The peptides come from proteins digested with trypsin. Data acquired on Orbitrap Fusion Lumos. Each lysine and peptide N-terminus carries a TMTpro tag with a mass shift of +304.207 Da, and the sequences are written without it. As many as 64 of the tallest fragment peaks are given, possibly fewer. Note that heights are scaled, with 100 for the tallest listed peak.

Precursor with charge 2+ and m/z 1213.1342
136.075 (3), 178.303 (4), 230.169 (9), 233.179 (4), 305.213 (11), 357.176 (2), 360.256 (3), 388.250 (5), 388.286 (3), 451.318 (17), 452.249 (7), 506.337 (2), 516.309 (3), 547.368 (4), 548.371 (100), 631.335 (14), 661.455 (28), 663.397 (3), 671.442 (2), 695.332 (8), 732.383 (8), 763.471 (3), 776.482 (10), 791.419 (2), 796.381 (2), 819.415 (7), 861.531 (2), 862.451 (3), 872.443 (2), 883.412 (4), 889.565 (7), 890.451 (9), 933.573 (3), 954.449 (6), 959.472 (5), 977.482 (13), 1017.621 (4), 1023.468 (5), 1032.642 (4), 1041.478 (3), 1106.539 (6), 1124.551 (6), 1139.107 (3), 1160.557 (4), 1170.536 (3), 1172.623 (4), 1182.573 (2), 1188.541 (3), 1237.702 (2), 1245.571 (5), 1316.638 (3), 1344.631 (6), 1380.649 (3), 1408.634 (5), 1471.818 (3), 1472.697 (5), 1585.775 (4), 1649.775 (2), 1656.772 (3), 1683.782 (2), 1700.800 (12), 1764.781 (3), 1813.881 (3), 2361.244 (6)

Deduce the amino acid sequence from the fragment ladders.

The precursor has m/z 1213.1342 and charge 2+, which gives a neutral mass of 2424.254 Da.

The y-ion series, read from the C-terminus, with a start of 19.018 (water plus a proton):
y1 451.318: +432.300 = K(+304.21)
y2 548.371: +97.053 = P
y3 661.455: +113.084 = L/I
y4 776.482: +115.027 = D
y5 889.565: +113.083 = L/I
y6 1017.621: +128.056 = Q
y8 1237.702: +220.081 = possibly G + Y (order not shown)
y10 1471.818: +234.116 = possibly A + Y, or F + S, or H + P (order not shown)
Difference between MH+ and the last y ion: 953.44 = unidentified residues

b series, read from the N-terminus, beginning at a proton (1.007):
b1 452.249: +451.242 = M(+15.99) with the terminal +304.21
b3 695.332: +243.083 = possibly D + Q, or E + N, or G + W (order not shown)
b4 796.381: +101.049 = T
b5 883.412: +87.031 = S
b6 954.449: +71.037 = A
b7 1041.478: +87.029 = S
b8 1188.541: +147.063 = F
b9 1245.571: +57.030 = G
b10 1408.634: +163.063 = Y
b12 1649.775: +241.141 = possibly L/I + Q (order not shown)

These singly charged ions give only part of the sequence: M[+15.9949]{243.083}TSASFGYQLDLPK. Leu and Ile weigh the same, so both are written L.

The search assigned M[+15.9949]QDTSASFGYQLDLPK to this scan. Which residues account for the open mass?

QD accounts for the 243.083 gap (calc. 243.086).
Peptide mass: 2424.249 Da (calculated).

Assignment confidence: high
Peak labels: 136.08 imm. Y, 305.21 whole tag, 357.18 int QLD, 451.32 y1, 452.25 b1, 516.31 b2-CH4SO, 548.37 y2, 631.34 b3-CH4SO, 661.46 y3, 695.33 b3, 732.38 b4-CH4SO, 776.48 y4, 796.38 b4, 819.42 b5-CH4SO, 883.41 b5, 889.57 y5, 890.45 b6-CH4SO, 954.45 b6, 977.48 b7-CH4SO, 1017.62 y6, 1023.47 b7-H2O, 1041.48 b7, 1124.55 b8-CH4SO, 1160.56 a8, 1170.54 b8-H2O, 1188.54 b8, 1237.70 y8, 1245.57 b9, 1344.63 b10-CH4SO, 1408.63 b10, 1471.82 y10, 1472.70 b11-CH4SO, 1585.78 b12-CH4SO, 1649.78 b12, 1700.80 b13-CH4SO, 1813.88 b14-CH4SO